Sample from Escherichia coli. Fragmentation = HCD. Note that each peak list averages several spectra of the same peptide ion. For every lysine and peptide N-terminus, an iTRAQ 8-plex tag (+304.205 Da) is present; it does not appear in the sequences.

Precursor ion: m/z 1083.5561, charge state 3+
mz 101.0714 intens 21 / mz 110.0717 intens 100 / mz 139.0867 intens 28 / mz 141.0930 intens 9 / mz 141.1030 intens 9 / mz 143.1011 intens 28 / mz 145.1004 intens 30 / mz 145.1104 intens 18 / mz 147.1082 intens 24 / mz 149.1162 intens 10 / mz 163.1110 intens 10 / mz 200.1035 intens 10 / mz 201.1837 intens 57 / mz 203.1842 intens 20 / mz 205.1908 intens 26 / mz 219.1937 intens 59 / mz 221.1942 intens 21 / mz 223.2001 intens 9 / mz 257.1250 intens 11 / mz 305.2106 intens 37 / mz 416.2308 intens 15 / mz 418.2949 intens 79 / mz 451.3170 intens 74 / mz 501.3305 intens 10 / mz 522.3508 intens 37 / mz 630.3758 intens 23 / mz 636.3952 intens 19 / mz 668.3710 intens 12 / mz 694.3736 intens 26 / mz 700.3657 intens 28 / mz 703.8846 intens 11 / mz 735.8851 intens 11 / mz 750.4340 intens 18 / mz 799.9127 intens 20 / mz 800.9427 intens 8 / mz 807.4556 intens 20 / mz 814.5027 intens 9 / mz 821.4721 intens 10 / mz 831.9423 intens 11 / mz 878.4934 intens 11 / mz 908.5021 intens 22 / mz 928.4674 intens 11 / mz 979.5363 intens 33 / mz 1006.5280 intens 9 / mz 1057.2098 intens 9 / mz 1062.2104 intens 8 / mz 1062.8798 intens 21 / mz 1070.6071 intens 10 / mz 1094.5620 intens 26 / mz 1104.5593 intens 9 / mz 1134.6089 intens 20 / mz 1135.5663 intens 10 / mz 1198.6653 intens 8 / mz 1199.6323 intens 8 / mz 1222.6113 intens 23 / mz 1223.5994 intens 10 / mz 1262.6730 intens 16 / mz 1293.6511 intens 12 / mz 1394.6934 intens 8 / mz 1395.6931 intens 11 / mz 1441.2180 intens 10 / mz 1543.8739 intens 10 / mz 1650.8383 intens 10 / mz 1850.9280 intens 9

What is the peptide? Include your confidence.
LM[Oxidation]EIAQQQHAQQQTAGADASANNAK
Match probability: 0.99

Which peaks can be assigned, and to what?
{"101.0714": "imm Q", "110.0717": "imm H", "200.1035": "AQ internal", "257.1250": "QQ internal", "305.2106": "intact tag", "418.2949": "b1", "451.3170": "y1", "501.3305": "b2-CH4SO", "522.3508": "y2", "630.3758": "b3-CH4SO", "636.3952": "y3", "694.3736": "b3", "700.3657": "b9^2+", "735.8851": "b10^2+", "750.4340": "y4", "799.9127": "b11^2+", "807.4556": "b4", "814.5027": "b5-CH4SO", "821.4721": "y5", "878.4934": "b5", "908.5021": "y6", "979.5363": "y7", "1006.5280": "b6", "1062.2104": "precursor-CH4SO^3+", "1070.6071": "b7-CH4SO", "1094.5620": "y8", "1134.6089": "b7", "1135.5663": "b18^2+", "1198.6653": "b8-CH4SO", "1222.6113": "y10", "1223.5994": "y10 isotope", "1262.6730": "b8", "1293.6511": "y11", "1394.6934": "y12", "1395.6931": "y12 isotope", "1650.8383": "y14"}

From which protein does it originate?
Chaperone protein DnaK (dnaK, P0A6Y8), residues 598 to 622.

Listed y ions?
y1, y2, y3, y4, y5, y6, y7, y8, y10, y11, y12 and y14.

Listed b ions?
b1, b3, b4, b5, b6, b7, b8, b9, b10, b11 and b18.

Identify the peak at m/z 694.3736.
At m/z 694.3736: b3, corresponding to the first 3 residues (LME), charge 1+.